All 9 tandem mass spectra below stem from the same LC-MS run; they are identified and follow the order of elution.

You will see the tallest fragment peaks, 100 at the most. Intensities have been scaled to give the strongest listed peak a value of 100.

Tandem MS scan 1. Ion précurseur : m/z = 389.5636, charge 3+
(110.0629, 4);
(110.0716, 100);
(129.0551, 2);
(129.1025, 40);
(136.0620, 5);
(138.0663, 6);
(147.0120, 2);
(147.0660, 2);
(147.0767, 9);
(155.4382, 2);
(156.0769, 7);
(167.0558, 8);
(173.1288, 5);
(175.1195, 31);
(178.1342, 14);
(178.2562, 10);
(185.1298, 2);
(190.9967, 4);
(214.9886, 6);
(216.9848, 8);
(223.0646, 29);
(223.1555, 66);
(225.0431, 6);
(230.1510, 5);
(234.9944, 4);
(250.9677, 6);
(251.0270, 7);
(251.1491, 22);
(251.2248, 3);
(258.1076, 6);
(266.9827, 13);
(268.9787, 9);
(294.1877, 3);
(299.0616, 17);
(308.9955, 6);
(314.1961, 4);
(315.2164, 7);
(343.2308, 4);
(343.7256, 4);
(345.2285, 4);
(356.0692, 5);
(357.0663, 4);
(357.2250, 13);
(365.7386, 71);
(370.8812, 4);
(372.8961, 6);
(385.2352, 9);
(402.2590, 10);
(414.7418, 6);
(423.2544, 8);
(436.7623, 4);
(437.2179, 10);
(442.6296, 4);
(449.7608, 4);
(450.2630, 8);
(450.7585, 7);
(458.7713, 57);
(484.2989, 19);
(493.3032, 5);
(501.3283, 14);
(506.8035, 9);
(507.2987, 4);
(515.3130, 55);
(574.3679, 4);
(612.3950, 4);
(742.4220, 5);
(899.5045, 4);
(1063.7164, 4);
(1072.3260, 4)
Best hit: HIADTKVARR (high, 99%)
Precursor mass error: +0.8 ppm
Peaks accounted for: 175.12 y_1 +R, 402.26 y_3 +AR, 501.33 y_4 +V, 315.22 y_5²⁺ +K, 365.74 y_6²⁺ +T, 423.25 y_7²⁺ +D, 458.77 y_8²⁺ +A, 515.31 y_9²⁺ +I, 251.15 b_2 +HI, 437.22 b_4 +AD, 314.20 y_2-NH3, 385.24 y_3-NH3, 484.30 y_4-NH3, 612.40 y_5-NH3, 357.23 y_6-NH3²⁺, 414.74 y_7-NH3²⁺, 899.50 y_8-NH3, 449.76 y_8-H2O²⁺, 450.26 y_8-NH3²⁺, 506.80 y_9-NH3²⁺, 223.16 a_2, 185.13 int IA, 230.15 int TK, 110.07 immonium H

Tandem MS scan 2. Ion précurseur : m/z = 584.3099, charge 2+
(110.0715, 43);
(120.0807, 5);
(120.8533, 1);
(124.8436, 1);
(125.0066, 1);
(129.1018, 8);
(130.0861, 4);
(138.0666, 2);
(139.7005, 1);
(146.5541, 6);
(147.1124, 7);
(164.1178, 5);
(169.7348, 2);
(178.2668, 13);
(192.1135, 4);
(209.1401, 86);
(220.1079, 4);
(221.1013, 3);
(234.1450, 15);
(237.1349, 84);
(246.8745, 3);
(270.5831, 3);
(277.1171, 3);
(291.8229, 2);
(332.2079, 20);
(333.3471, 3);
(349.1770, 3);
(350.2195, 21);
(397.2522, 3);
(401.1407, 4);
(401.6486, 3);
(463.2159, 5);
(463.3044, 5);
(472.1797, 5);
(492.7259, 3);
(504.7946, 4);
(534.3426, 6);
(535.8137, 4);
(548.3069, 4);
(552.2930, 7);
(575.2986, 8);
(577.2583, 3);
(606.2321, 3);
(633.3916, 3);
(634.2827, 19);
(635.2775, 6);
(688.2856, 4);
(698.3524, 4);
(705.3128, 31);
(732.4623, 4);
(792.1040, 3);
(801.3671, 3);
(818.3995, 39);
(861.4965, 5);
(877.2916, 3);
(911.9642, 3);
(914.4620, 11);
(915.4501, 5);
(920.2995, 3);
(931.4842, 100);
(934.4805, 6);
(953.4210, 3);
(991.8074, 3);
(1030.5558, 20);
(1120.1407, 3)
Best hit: HVIIAGNNDSK (high, 99%)
Precursor mass error: +0.7 ppm
Peaks accounted for: 147.11 y_1 +K, 234.15 y_2 +S, 349.18 y_3 +D, 463.22 y_4 +N, 577.26 y_5 +N, 634.28 y_6 +G, 705.31 y_7 +A, 818.40 y_8 +I, 931.48 y_9 +I, 1030.56 y_10 +V, 237.13 b_2 +HV, 350.22 b_3 +I, 463.30 b_4 +I, 534.34 b_5 +A, 934.48 b_9, 129.10 y_1-H2O, 130.09 y_1-NH3, 688.29 y_7-NH3, 801.37 y_8-NH3, 914.46 y_9-NH3, 332.21 b_3-H2O, 209.14 a_2, 575.30 p-H2O²⁺, 401.14 int GNND, 110.07 immonium H

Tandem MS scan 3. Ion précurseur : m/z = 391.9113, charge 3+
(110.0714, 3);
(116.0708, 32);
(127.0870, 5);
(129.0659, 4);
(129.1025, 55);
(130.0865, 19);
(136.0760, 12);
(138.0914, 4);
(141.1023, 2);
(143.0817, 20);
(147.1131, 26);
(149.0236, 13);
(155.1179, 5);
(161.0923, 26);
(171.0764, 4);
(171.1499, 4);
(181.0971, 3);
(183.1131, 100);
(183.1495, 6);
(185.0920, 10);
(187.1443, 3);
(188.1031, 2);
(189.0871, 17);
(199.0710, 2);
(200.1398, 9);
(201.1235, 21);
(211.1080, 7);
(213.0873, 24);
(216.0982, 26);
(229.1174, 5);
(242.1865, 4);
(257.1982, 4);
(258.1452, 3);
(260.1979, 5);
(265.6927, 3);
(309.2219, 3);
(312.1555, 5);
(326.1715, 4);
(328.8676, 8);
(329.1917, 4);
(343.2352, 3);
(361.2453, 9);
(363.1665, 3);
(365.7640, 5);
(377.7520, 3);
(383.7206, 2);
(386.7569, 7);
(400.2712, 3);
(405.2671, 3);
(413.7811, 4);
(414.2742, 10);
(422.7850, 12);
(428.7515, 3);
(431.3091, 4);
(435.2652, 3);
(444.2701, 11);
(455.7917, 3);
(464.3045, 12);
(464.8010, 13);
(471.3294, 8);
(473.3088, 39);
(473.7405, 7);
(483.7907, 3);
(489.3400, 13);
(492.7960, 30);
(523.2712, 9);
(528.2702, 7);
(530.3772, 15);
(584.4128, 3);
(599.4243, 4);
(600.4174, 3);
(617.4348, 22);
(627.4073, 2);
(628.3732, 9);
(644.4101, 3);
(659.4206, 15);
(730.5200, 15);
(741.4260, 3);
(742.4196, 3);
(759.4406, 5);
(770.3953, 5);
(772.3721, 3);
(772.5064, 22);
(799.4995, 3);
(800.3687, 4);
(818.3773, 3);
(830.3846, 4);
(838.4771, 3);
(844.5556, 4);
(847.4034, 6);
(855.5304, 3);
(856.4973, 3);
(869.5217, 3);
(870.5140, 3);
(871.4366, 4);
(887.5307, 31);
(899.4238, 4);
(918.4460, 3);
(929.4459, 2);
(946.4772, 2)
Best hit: EVTNIKKTLK (high, 99%)
Precursor mass error: -0.7 ppm
Peaks accounted for: 147.11 y_1 +K, 260.20 y_2 +L, 361.25 y_3 +T, 489.34 y_4 +K, 617.43 y_5 +K, 309.22 y_5²⁺, 730.52 y_6 +I, 365.76 y_6²⁺, 844.56 y_7 +N, 422.79 y_7²⁺, 473.31 y_8²⁺ +T, 229.12 b_2 +EV, 129.10 y_1-H2O, 130.09 y_1-NH3, 242.19 y_2-H2O, 343.24 y_3-H2O, 471.33 y_4-H2O, 599.42 y_5-H2O, 413.78 y_7-H2O²⁺, 414.27 y_7-NH3²⁺, 464.30 y_8-H2O²⁺, 211.11 b_2-H2O, 312.16 b_3-H2O, 201.12 a_2

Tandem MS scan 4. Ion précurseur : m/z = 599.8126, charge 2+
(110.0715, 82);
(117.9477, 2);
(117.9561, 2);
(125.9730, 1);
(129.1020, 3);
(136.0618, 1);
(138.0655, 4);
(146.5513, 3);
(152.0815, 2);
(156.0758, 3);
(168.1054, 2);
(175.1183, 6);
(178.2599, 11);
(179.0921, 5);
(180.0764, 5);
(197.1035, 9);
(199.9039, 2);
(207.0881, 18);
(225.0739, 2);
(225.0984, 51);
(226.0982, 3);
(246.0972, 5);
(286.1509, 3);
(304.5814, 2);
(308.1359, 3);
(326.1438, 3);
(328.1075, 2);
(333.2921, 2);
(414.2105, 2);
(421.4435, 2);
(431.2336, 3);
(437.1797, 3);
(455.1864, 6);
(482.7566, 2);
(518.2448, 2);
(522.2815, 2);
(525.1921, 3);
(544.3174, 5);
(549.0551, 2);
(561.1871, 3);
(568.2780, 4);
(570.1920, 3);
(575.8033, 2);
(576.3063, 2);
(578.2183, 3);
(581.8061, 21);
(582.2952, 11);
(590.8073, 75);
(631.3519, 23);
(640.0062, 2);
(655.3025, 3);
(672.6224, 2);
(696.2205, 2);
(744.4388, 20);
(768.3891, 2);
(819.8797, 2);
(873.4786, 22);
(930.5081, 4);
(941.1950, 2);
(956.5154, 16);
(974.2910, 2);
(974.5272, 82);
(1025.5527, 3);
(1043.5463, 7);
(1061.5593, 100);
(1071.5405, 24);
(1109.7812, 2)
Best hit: HSTEISLQQR (high, 99%)
Precursor mass error: +0.4 ppm
Peaks accounted for: 175.12 y_1 +R, 431.23 y_3 +QQ, 544.32 y_4 +L, 631.35 y_5 +S, 744.44 y_6 +I, 873.48 y_7 +E, 974.53 y_8 +T, 1061.56 y_9 +S, 225.10 b_2 +HS, 326.14 b_3 +T, 455.19 b_4 +E, 568.28 b_5 +I, 655.30 b_6 +S, 768.39 b_7 +L, 286.15 y_2-NH3, 414.21 y_3-NH3, 956.52 y_8-H2O, 1043.55 y_9-H2O, 522.28 y_9-H2O²⁺, 207.09 b_2-H2O, 308.14 b_3-H2O, 437.18 b_4-H2O, 197.10 a_2, 590.81 p-H2O²⁺, 110.07 immonium H

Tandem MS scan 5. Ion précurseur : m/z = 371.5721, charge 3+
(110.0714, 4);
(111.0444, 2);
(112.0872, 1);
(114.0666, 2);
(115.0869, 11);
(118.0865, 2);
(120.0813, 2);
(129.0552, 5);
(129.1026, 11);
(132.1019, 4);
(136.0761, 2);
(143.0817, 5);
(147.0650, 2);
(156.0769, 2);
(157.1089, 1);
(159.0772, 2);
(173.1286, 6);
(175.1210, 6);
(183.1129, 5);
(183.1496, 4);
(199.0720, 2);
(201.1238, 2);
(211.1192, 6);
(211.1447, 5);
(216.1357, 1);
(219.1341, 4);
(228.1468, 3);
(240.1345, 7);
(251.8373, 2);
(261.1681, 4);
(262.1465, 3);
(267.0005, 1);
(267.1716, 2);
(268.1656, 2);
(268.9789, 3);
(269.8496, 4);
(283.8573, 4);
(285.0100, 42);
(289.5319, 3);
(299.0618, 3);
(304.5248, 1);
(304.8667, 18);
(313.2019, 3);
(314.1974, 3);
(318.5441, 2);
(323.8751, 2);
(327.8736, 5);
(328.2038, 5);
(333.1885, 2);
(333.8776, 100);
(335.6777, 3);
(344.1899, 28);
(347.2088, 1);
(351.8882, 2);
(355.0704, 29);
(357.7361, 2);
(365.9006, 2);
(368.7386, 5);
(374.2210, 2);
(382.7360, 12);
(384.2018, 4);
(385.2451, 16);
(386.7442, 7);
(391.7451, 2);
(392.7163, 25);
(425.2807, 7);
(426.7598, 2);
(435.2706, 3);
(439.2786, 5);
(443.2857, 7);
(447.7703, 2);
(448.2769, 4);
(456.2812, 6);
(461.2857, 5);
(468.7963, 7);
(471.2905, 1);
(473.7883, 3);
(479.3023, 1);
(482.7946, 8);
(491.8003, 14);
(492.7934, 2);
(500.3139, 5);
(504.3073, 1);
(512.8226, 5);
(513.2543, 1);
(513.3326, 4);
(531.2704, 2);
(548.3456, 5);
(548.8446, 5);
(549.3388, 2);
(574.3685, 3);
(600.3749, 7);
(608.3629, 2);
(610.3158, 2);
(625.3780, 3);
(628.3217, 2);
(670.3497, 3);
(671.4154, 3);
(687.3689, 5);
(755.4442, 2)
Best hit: ARIQRRISI (fairly high, 90%)
Precursor mass error: +0.6 ppm
Peaks accounted for: 132.10 y_1 +I, 219.13 y_2 +S, 386.74 y_6²⁺, 443.29 y_7²⁺ +I, 228.15 b_2 +AR, 313.20 b_5²⁺ +IQR, 201.12 y_2-H2O, 471.29 y_4-NH3, 314.20 y_5-NH3²⁺, 512.82 y_8-NH3²⁺, 211.12 b_2-NH3, 608.36 b_5-NH3, 382.74 b_6-NH3²⁺, 439.28 b_7-NH3²⁺, 482.79 b_8-NH3²⁺, 365.90 p-NH3³⁺, 112.09 immonium R-NH3

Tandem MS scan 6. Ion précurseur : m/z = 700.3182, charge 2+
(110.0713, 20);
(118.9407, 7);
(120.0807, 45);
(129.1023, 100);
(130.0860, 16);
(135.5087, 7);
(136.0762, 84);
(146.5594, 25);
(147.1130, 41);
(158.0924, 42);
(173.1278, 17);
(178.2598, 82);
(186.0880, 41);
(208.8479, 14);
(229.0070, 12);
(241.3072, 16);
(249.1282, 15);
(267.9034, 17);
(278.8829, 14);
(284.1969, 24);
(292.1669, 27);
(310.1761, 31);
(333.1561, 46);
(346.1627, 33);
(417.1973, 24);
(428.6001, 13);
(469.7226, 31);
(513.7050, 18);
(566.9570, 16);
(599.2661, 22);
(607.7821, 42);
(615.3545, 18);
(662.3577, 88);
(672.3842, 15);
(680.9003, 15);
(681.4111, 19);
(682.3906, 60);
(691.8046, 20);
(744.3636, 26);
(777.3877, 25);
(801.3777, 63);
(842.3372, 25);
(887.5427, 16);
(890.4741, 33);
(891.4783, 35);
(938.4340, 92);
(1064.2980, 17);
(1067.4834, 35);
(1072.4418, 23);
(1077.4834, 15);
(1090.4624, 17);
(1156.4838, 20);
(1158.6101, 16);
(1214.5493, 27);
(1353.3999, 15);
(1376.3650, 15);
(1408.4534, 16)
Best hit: NAFEHGGEFTYK (high, 99%)
Precursor mass error: +1.0 ppm
Peaks accounted for: 147.11 y_1 +K, 310.18 y_2 +Y, 744.36 y_6, 801.38 y_7 +G, 938.43 y_8 +H, 469.72 y_8²⁺, 1067.48 y_9 +E, 1214.55 y_10 +F, 607.78 y_10²⁺, 186.09 b_2 +NA, 333.16 b_3 +F, 599.27 b_5 +EH, 842.34 b_8 +GGE, 1090.46 b_10 +FT, 129.10 y_1-H2O, 130.09 y_1-NH3, 292.17 y_2-H2O, 1072.44 b_10-H2O, 158.09 a_2, 691.80 p-NH3²⁺, 110.07 immonium H, 120.08 immonium F, 136.08 immonium Y

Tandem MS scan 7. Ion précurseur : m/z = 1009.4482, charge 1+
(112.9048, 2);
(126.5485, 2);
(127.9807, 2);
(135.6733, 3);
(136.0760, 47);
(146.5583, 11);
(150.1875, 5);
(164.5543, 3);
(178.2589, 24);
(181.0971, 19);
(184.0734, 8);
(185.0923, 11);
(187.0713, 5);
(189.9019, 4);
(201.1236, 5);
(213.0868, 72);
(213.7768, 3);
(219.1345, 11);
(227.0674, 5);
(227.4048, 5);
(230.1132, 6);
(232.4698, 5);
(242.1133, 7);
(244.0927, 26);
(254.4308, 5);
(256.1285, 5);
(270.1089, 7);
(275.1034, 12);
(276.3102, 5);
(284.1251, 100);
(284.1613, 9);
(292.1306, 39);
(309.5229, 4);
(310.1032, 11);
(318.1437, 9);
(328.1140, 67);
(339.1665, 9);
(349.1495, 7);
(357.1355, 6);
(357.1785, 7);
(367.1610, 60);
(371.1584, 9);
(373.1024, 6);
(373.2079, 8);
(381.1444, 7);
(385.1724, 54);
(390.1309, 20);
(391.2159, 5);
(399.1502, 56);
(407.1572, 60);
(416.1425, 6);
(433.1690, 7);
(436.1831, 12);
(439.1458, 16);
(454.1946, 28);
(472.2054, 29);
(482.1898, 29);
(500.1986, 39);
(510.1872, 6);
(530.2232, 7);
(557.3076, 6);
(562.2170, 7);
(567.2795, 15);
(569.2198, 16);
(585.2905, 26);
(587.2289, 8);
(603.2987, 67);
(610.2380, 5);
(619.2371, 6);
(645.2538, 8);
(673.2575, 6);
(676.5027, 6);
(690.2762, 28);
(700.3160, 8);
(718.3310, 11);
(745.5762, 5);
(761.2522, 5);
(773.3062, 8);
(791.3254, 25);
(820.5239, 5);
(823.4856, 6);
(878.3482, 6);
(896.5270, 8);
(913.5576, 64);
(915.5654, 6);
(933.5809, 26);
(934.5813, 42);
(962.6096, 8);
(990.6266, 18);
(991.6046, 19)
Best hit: YQDPDATSL (high, 99%)
Precursor mass error: +0.9 ppm
Peaks accounted for: 219.13 y_2 +SL, 391.22 y_4 +AT, 603.30 y_6 +PD, 718.33 y_7 +D, 292.13 b_2 +YQ, 407.16 b_3 +D, 619.24 b_5 +PD, 690.28 b_6 +A, 791.33 b_7 +T, 878.35 b_8 +S, 201.12 y_2-H2O, 373.21 y_4-H2O, 585.29 y_6-H2O, 700.32 y_7-H2O, 673.26 b_6-NH3, 773.31 b_7-H2O, 284.13 int PDA, 328.11 int DPD, 385.17 int PDAT, 399.15 int DPDA, 472.21 int PDATS, 136.08 immonium Y

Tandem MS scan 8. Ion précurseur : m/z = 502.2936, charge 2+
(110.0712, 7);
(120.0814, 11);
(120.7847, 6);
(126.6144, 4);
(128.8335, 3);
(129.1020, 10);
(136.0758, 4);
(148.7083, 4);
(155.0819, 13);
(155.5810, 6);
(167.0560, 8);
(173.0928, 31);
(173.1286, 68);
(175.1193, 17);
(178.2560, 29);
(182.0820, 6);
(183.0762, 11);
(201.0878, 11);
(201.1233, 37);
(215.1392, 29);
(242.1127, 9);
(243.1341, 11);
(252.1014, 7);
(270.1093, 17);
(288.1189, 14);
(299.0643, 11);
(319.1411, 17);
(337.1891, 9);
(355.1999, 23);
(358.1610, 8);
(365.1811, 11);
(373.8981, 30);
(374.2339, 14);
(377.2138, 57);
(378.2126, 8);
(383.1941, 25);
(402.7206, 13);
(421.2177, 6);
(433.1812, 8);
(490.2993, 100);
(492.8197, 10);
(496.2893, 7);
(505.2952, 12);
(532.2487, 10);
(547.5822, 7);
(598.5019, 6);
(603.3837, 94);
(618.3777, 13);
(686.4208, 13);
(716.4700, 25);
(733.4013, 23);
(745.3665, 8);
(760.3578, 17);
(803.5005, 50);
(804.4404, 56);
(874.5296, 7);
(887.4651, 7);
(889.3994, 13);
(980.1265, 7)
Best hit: EASLLITTR (high, 99%)
Precursor mass error: +1.7 ppm
Peaks accounted for: 175.12 y_1 +R, 377.21 y_3 +TT, 490.30 y_4 +I, 603.38 y_5 +L, 716.47 y_6 +L, 803.50 y_7 +S, 874.53 y_8 +A, 201.09 b_2 +EA, 288.12 b_3 +S, 183.08 b_2-H2O, 270.11 b_3-H2O, 383.19 b_4-H2O, 173.09 a_2, 215.14 int IT
Probable co-eluting peptide: SLADIMAKR [z=2] - 201.12 b_2, 505.30 y_4, 618.38 y_5, 733.40 y_6, 804.44 y_7

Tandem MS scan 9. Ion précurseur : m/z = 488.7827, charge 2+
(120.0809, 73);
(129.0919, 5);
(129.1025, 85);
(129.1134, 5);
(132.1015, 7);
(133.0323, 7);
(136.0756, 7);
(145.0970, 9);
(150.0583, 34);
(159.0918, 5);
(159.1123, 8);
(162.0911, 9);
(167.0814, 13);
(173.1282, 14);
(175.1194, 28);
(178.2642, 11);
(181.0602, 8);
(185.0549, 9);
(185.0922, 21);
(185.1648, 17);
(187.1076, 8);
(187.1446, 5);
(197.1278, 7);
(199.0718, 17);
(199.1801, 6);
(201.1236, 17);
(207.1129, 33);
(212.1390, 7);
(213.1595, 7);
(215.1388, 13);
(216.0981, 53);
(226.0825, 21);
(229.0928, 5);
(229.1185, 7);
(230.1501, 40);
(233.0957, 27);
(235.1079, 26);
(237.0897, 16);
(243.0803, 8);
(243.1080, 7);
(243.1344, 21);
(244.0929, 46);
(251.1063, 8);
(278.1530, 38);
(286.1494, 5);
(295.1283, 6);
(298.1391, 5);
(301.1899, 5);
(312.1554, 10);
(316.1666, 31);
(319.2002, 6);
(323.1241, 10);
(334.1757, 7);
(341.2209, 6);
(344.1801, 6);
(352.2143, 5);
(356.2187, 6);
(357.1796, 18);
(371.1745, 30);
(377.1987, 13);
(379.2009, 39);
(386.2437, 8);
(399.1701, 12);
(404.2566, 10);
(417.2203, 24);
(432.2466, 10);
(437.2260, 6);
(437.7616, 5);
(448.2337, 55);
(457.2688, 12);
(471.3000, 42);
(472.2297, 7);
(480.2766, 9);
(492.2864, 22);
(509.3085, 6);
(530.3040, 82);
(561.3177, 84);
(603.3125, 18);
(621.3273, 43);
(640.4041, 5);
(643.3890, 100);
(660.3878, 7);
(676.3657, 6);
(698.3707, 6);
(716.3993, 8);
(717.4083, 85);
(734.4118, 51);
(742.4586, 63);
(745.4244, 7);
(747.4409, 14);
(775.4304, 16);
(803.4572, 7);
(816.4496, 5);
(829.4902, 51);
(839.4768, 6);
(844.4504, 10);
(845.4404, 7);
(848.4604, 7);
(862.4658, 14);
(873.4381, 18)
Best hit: FSVILNQR (high, 99%)
Precursor mass error: +0.7 ppm
Peaks accounted for: 175.12 y_1 +R, 417.22 y_3 +NQ, 530.30 y_4 +L, 643.39 y_5 +I, 742.46 y_6 +V, 829.49 y_7 +S, 235.11 b_2 +FS, 334.18 b_3 +V, 286.15 y_2-NH3, 316.17 b_3-H2O, 207.11 a_2, 341.22 int ILN, 120.08 immonium F, 129.11 immonium R

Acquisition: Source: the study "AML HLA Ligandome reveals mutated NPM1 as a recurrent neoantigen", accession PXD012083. Species: Homo sapiens. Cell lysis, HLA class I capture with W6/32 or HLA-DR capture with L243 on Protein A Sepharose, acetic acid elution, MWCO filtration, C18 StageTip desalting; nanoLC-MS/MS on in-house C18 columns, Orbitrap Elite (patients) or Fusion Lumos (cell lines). Experimental condition: clinical group: acute myeloid leukemia; extract: HLA-bound peptides (immunoprecipitation). No protease step here; the peptides were measured undigested. Fragmented by HCD.